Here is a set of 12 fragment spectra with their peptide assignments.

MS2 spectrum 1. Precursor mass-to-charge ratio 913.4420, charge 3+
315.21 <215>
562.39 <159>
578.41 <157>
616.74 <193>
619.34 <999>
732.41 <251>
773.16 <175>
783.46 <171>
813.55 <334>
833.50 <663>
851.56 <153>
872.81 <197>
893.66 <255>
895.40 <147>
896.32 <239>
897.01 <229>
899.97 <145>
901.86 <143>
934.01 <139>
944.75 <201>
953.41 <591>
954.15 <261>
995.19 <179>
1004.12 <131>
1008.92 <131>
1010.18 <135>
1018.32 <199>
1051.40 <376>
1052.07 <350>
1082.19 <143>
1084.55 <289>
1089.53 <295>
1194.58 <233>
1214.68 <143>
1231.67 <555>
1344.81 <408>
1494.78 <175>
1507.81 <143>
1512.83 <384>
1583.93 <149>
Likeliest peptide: ESGDDTVFETLSILGNNITIGGTDNR
Reliability: good, 90%
Also possible: none found
Calculated monoisotopic mass: 2737.3042 Da
Observed mass: 2737.304 Da
Stretches of unproven order: E1-V7, F8-L11, S12-I13, G15-N17, G22-R26
Fragment annotation: 562.39: y5, 619.34: y6, 732.41: y7, 773.16: y15^2+, 833.50: y8, 897.01: b17^2+, 944.75: y18^2+ or b18-H2O^2+, 953.41: b18^2+, 995.19: b19-H2O^2+, 1004.12: b19^2+, 1018.32: y19^2+, 1051.40: b20-H2O^2+, 1089.53: b21^2+, 1194.58: b11, 1214.68: y12-NH3, 1231.67: y12, 1344.81: y13, 1507.81: b14

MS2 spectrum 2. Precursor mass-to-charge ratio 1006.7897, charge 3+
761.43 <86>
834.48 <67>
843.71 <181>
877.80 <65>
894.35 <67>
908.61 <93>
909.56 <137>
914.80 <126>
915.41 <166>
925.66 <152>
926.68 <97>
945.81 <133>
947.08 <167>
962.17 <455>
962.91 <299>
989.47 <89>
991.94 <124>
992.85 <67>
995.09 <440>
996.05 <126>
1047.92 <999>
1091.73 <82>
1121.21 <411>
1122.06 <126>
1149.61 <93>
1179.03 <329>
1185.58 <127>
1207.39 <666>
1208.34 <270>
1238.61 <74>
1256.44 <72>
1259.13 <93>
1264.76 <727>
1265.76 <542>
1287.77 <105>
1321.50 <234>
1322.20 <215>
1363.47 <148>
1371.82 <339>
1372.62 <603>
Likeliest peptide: YLTLDGDFGNPASNSHYYGWQADEAVK
Reliability: good, 90%
Also possible: none found
Calculated monoisotopic mass: 3017.3468 Da
Observed mass: 3017.347 Da
Stretches of unproven order: Y1-L2, G6-D7, G9-N10, P11-A12, N14-K27
Fragment annotation: 834.48: y14^2+, 843.71: y23^3+, 877.80: y15^2+, 914.80: y25^3+, 962.17: y17^2+, 1047.92: y19^2+, 1121.21: y20^2+, 1149.61: y10-NH3, 1207.39: y22^2+, 1264.76: y23^2+, 1321.50: y24^2+, 1371.82: y25^2+

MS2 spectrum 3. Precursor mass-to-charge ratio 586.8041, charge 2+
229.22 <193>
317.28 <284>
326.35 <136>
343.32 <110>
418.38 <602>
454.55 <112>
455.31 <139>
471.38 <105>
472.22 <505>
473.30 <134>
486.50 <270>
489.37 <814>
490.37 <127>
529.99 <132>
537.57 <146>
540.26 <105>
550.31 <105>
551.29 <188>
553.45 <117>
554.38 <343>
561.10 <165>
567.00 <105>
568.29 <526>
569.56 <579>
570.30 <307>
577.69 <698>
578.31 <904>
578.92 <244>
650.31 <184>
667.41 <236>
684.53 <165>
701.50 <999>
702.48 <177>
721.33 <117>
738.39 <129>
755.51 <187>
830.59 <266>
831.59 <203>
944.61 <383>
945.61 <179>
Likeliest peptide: NNNEIVATAAR
Reliability: firm, 99%
Also possible: none found
Calculated monoisotopic mass: 1171.5945 Da
Observed mass: 1171.594 Da
Stretches of unproven order: I5-V6, A9-R11
Fragment annotation: 229.22: b2, 317.28: y3, 326.35: b3-NH3, 343.32: b3, 418.38: y4, 455.31: b4-NH3, 471.38: y5-H2O, 472.22: b4, 473.30: b4 isotope, 489.37: y5, 490.37: y5 isotope, 529.99: y10^2+, 568.29: b5-NH3, 577.69: precursor-H2O^2+, 667.41: b6-NH3, 684.53: y7-NH3 or b6, 701.50: y7, 702.48: y7 isotope, 738.39: b7-NH3, 755.51: b7, 830.59: y8, 944.61: y9, 945.61: y9 isotope

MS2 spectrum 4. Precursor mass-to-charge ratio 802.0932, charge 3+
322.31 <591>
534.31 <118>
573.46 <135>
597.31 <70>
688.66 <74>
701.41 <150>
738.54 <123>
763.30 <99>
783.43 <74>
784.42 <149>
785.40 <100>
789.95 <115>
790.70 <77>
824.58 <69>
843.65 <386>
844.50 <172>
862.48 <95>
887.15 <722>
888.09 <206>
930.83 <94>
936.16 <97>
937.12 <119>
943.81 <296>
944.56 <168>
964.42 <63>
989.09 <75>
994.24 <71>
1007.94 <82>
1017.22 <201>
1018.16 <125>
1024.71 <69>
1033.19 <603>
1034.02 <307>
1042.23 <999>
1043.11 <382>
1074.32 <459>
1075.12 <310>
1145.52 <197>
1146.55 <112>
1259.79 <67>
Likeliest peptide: EKNFLSPITTKPWGSAIPDFR
Reliability: firm, 99%
Also possible: none found
Calculated monoisotopic mass: 2403.2587 Da
Observed mass: 2403.258 Da
Stretches of unproven order: E1-K2, P7-I8, T9-K11, P12-W13, G14-I17, P18-D19, F20-R21
Fragment annotation: 322.31: y2, 534.31: y4, 573.46: y10^2+, 701.41: b6-H2O or y6-NH3, 738.54: y13^2+, 763.30: b13-H2O^2+ or b13-NH3^2+, 843.65: y15^2+, 862.48: y8, 887.15: y16^2+, 936.16: b17^2+, 943.81: y17^2+, 1017.22: y18^2+, 1033.19: b19-H2O^2+, 1042.23: b19^2+, 1074.32: y19^2+, 1145.52: y10, 1146.55: y10 isotope, 1259.79: b11

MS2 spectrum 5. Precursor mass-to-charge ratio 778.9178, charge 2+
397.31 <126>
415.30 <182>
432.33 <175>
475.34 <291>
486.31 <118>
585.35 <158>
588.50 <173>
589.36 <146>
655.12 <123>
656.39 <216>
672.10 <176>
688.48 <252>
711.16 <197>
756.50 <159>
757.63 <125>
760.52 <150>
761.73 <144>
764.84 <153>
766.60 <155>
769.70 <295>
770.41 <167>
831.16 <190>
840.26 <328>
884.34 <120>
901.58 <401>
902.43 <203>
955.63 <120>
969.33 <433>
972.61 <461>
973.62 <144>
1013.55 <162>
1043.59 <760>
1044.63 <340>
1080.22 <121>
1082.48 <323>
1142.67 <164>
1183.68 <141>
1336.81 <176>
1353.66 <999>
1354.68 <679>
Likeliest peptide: VDAEVAAQNAITGIGK
Reliability: firm, 99%
Also possible: none found
Calculated monoisotopic mass: 1555.8206 Da
Observed mass: 1555.821 Da
Stretches of unproven order: V1-D2, A3-E4, Q8-A10, G13-I14, G15-K16
Fragment annotation: 397.31: b4-H2O, 415.30: b4, 475.34: y5, 486.31: a5, 585.35: b6, 588.50: y6, 656.39: b7, 672.10: y14^2+, 756.50: y8-NH3, 901.58: y9, 902.43: y9 isotope, 955.63: y10-NH3, 972.61: y10, 973.62: y10 isotope, 1043.59: y11, 1044.63: y11 isotope, 1082.48: b11, 1142.67: y12, 1183.68: b12, 1336.81: b14-NH3, 1353.66: b14, 1354.68: b14 isotope

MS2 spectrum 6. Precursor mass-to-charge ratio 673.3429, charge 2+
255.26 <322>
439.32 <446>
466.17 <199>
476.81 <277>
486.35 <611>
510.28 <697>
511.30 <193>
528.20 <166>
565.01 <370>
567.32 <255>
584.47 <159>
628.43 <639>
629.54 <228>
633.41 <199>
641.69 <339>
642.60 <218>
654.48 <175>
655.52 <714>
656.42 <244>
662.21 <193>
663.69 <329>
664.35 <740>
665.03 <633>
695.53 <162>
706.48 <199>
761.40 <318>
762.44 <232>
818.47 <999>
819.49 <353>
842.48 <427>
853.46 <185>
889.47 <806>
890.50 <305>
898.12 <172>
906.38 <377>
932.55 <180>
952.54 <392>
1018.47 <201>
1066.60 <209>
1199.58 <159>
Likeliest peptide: GAGTGLAGGAM[Oxidation]PLEK
Reliability: firm, 99%
Also possible: none found
Calculated monoisotopic mass: 1344.6708 Da
Observed mass: 1344.671 Da
Stretches of unproven order: G1-L6, G9-A10, P12-E14
Fragment annotation: 439.32: b6-H2O, 486.35: y4, 510.28: b7-H2O, 511.30: b7-H2O isotope, 528.20: b7, 567.32: b8-H2O, 633.41: y5, 664.35: precursor-H2O^2+, 695.53: b10-H2O, 761.40: y7, 818.47: y8, 819.49: y8 isotope, 889.47: y9, 890.50: y9 isotope, 1199.58: b14

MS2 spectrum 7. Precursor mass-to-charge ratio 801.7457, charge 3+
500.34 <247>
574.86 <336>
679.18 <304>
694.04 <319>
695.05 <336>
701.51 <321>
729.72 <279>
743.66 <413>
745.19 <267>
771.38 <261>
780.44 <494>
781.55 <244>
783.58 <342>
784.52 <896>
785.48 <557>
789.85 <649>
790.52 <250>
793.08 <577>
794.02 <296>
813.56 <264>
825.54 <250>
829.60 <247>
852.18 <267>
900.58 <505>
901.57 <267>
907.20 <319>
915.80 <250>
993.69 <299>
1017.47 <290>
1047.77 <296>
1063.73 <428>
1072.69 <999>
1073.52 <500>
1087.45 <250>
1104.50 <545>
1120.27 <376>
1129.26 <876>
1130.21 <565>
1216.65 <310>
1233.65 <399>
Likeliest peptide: LVFTHQVSVDETM[Oxidation]AQQEAIIK
Reliability: good, 90%
Also possible: none found
Calculated monoisotopic mass: 2402.2152 Da
Observed mass: 2402.215 Da
Stretches of unproven order: L1-V7, S8-E11, E17-I19
Fragment annotation: 574.86: y10^2+, 679.18: b12^2+, 701.51: y6, 789.85: y14^2+, 825.54: b7, 829.60: y7, 852.18: b15^2+, 900.58: y8, 901.57: y8 isotope, 915.80: b16^2+, 993.69: b9-H2O, 1047.77: y9, 1072.69: b19^2+, 1129.26: b20^2+

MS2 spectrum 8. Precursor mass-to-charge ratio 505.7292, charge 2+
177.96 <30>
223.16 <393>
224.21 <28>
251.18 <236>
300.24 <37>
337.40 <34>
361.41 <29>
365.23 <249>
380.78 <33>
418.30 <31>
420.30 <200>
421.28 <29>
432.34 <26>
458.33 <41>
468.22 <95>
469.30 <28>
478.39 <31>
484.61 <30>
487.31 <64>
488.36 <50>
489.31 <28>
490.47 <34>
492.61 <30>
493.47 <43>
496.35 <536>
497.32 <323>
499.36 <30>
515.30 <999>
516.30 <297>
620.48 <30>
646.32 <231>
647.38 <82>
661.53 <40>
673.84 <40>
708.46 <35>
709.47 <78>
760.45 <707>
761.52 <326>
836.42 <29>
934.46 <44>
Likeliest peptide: SYNMPGWR
Reliability: firm, 99%
Also possible: none found
Calculated monoisotopic mass: 1009.4440 Da
Observed mass: 1009.444 Da
Stretches of unproven order: S1-Y2
Fragment annotation: 223.16: a2, 251.18: b2, 361.41: y2, 365.23: b3, 380.78: y6^2+, 418.30: y3, 468.22: a4, 478.39: b4-H2O, 496.35: b4, 515.30: y4, 516.30: y4 isotope, 646.32: y5, 647.38: y5 isotope, 760.45: y6, 761.52: y6 isotope, 836.42: b7

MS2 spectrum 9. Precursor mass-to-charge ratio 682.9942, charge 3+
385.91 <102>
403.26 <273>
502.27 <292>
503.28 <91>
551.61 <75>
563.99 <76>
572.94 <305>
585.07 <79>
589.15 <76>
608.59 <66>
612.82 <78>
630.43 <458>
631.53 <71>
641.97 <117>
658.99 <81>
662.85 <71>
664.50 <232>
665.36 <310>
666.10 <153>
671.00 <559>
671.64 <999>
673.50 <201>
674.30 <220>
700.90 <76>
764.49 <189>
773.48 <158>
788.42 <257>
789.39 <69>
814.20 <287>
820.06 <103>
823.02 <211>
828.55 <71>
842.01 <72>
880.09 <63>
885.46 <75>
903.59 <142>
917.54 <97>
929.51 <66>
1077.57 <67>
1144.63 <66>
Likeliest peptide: LTIKDGGENDTDGTQVNNR
Reliability: good, 90%
Also possible: none found
Calculated monoisotopic mass: 2045.9614 Da
Observed mass: 2045.961 Da
Stretches of unproven order: L1-T11, T14-Q15, N18-R19
Fragment annotation: 403.26: y3, 502.27: y4, 503.28: y4 isotope, 563.99: b11-H2O^2+, 572.94: b11^2+, 630.43: y5 or b12^2+, 658.99: b13^2+, 764.49: b15-H2O^2+, 773.48: b15^2+, 788.42: y7, 789.39: y7 isotope, 814.20: b16-H2O^2+ or b8, 823.02: b16^2+, 880.09: b17^2+, 885.46: y8-H2O, 903.59: y8, 1144.63: b11

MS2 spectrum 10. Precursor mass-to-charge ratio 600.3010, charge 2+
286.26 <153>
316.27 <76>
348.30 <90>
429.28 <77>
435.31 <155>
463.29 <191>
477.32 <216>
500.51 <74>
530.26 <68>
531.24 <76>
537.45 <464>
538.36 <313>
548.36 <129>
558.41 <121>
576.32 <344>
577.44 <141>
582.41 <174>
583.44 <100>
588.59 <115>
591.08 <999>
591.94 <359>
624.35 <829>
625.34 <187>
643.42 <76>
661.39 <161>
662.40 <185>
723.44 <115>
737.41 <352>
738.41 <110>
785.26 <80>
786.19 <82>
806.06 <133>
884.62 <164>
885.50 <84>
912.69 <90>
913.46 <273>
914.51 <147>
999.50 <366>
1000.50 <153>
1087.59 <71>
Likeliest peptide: LSDFIFENSK
Reliability: firm, 99%
Also possible: none found
Calculated monoisotopic mass: 1198.5870 Da
Observed mass: 1198.587 Da
Stretches of unproven order: L1-S2, N8-K10
Fragment annotation: 316.27: b3, 348.30: y3, 435.31: a4, 463.29: b4, 477.32: y4, 500.51: y8^2+, 548.36: a5, 558.41: b5-H2O, 576.32: b5, 577.44: b5 isotope, 591.08: precursor-H2O^2+, 624.35: y5, 625.34: y5 isotope, 723.44: b6, 737.41: y6, 738.41: y6 isotope, 884.62: y7, 885.50: y7 isotope, 999.50: y8, 1000.50: y8 isotope

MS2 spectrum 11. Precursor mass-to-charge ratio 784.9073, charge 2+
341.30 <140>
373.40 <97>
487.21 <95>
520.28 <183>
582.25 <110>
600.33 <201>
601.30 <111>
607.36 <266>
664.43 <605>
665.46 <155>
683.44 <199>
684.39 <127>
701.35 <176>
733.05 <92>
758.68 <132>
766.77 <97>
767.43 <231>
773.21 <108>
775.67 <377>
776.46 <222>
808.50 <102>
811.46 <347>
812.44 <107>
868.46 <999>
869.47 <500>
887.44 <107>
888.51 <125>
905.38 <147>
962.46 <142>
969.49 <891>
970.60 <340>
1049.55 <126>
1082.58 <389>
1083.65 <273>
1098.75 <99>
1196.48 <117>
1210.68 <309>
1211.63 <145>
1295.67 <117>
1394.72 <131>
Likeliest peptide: GDSVQLTGFGSFVVR
Reliability: firm, 99%
Also possible: none found
Calculated monoisotopic mass: 1567.7995 Da
Observed mass: 1567.800 Da
Stretches of unproven order: G1-V4
Fragment annotation: 373.40: y3, 487.21: b5, 520.28: y4, 582.25: b6-H2O, 600.33: b6, 607.36: y5, 664.43: y6, 665.46: y6 isotope, 683.44: b7-H2O, 701.35: b7, 775.67: precursor-H2O^2+, 811.46: y7, 812.44: y7 isotope, 868.46: y8, 869.47: y8 isotope, 887.44: b9-H2O, 888.51: b9-NH3, 905.38: b9, 962.46: b10, 969.49: y9, 970.60: y9 isotope, 1049.55: b11, 1082.58: y10, 1083.65: y10 isotope, 1196.48: b12, 1210.68: y11, 1211.63: y11 isotope, 1295.67: b13, 1394.72: b14

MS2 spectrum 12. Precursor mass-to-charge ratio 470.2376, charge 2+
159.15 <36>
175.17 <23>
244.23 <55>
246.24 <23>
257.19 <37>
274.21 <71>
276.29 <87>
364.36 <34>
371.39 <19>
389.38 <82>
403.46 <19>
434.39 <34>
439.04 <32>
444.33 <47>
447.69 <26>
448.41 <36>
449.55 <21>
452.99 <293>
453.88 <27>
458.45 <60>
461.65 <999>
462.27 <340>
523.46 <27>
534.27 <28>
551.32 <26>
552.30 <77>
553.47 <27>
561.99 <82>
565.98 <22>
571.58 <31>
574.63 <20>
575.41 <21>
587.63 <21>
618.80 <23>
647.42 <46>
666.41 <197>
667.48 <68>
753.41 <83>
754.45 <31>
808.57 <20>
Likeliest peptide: WSNYLTR
Reliability: firm, 99%
Also possible: none found
Calculated monoisotopic mass: 938.4610 Da
Observed mass: 938.461 Da
Stretches of unproven order: none
Fragment annotation: 175.17: y1, 246.24: a2, 274.21: b2, 276.29: y2, 389.38: y3, 461.65: precursor-H2O^2+, 551.32: b4, 552.30: y4, 553.47: y4 isotope, 647.42: b5-NH3, 666.41: y5, 667.48: y5 isotope, 753.41: y6, 754.45: y6 isotope

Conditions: The study's record names Bathymodiolus thermophilus and Bathymodiolus azoricus. The sample: material: gill tissue. Digest: trypsin. MS2 resolution: low (0.5 m/z tolerance).